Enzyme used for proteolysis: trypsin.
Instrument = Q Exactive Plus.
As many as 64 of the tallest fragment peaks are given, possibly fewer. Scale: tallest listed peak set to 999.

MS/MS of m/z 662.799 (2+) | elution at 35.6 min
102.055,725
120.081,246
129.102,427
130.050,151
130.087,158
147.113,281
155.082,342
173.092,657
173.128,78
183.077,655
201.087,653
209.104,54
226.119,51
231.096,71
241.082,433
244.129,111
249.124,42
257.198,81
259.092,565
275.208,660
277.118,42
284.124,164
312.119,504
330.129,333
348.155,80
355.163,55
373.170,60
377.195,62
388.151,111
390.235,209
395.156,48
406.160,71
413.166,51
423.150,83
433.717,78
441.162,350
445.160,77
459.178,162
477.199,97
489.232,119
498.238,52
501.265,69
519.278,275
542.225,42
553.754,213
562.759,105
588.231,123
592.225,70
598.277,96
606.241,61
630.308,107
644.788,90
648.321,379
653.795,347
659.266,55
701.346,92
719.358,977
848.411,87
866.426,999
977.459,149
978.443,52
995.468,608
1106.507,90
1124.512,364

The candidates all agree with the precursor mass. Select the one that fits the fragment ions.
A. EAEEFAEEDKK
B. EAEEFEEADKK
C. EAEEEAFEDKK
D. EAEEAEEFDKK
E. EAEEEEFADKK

Option A. Series b and y, matched ions: 17 for A, 15 for B, 14 for C, 13 for D and 13 for E.

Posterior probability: 99%
Matched peaks: 866.426 (y7), 719.358 (y6), 102.055 (a1), 275.208 (y2), 173.092 (a2), 183.077 (b2-18), 201.087 (b2), 995.468 (y8), 259.092 (internal-EE), 312.119 (b3-18), 241.082 (internal-EE-18), 129.102 (y1-18), 648.321 (y5), 1124.512 (y9), 441.162 (b4-18), 653.795 (precursor-18(2+)), 330.129 (b3), 147.113 (y1), 519.278 (y4), 120.081 (imm(F)), 553.754 (y9-18(2+)), 390.235 (y3), 459.178 (b4), 130.087 (y1-17), 977.459 (y8-18), 588.231 (b5-18), 489.232 (y8-18(2+)), 388.151 (internal-EEF-18), 244.129 (internal-DK), 630.308 (y5-18), 562.759 (y9(2+)), 477.199 (internal-AEEF), 598.277 (y10(2+)), 701.346 (y6-18), 1106.507 (y9-18), 848.411 (y7-18), 257.198 (y2-18), 348.155 (internal-EFA), 433.717 (y7(2+)), 445.160 (internal-AEED), 231.096 (internal-EE-28), 406.160 (internal-EEF), 501.265 (y4-18), 606.241 (b5), 373.170 (internal-EDK), 659.266 (b6-18), 355.163 (internal-EDK-18), 498.238 (y8(2+)), 978.443 (y8-17), 249.124 (internal-EF-28), 277.118 (internal-EF)